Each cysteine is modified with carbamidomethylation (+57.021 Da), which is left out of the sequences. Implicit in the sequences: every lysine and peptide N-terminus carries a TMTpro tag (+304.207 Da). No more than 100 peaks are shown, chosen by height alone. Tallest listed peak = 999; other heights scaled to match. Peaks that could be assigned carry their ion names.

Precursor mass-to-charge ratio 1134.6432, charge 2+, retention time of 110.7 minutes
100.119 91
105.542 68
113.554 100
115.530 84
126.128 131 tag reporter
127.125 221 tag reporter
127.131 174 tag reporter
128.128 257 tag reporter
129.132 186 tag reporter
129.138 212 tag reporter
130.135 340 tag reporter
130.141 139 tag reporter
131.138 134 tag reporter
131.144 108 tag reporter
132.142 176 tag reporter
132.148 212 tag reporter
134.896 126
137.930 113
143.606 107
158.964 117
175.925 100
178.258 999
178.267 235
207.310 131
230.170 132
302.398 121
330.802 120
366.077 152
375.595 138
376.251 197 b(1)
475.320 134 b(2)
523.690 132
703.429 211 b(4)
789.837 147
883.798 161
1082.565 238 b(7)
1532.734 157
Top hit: AVLDSYEYFAVLAAK (confidence 0.90)
Formula: C95[13C]14H168N18[15N]4O29
Monoisotopic mass: 2267.2699 Da
Error: +0.9 ppm
Matched intensity: 46%
Bond coverage: 4 of 14
Measured neutral mass: 2267.272 Da
Residues whose order the peaks leave open: L3-D4, S5-E7, Y8-K15

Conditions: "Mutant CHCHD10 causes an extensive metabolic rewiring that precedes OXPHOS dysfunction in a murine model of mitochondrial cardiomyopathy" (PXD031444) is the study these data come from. Biological source: Mus musculus. The sample: material: heart. The digesting enzyme was trypsin. Which instrument and fragmentation? Orbitrap Fusion Lumos and HCD.